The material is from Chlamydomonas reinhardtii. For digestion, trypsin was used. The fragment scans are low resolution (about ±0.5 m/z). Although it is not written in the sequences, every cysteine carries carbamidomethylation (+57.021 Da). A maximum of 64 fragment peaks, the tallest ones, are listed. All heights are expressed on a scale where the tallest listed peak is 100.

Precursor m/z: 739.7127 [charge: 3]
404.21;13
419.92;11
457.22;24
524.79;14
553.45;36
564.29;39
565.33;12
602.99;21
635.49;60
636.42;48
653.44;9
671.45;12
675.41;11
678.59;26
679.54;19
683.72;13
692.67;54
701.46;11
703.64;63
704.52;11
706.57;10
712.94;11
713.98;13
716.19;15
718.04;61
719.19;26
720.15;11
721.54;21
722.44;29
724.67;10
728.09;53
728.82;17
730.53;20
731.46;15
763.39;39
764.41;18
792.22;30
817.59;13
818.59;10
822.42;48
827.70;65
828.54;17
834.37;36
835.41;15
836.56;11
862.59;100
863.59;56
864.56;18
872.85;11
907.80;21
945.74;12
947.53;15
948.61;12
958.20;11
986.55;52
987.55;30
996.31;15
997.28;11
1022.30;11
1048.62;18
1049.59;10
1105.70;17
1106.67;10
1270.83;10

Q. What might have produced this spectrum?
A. LLEAEKEESLQIAQACTQR
Assignment confidence: secure

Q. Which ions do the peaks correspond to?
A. 404.21 y3 | 564.29 y4 | 635.49 y5 | 763.39 y6 | 834.37 y7 | 947.53 y8 | 996.31 y17++ | 1270.83 b11 | 692.67 b12++ | 728.09 b13++ | 792.22 b14++ | 827.70 b15++ | 907.80 b16++ | 958.20 b17++ | 1022.30 b18++ | 565.33 y4 M+1 | 764.41 y6 M+1 | 835.41 y7 M+1

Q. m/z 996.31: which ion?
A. Peak at m/z 996.31, assigned y17++: the last 17 residues (EAEKEESLQIAQACTQR), charge 2+.

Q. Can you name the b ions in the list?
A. b11, b12, b13, b14, b15, b16, b17 and b18.

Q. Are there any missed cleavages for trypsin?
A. 1, C-terminal to K6.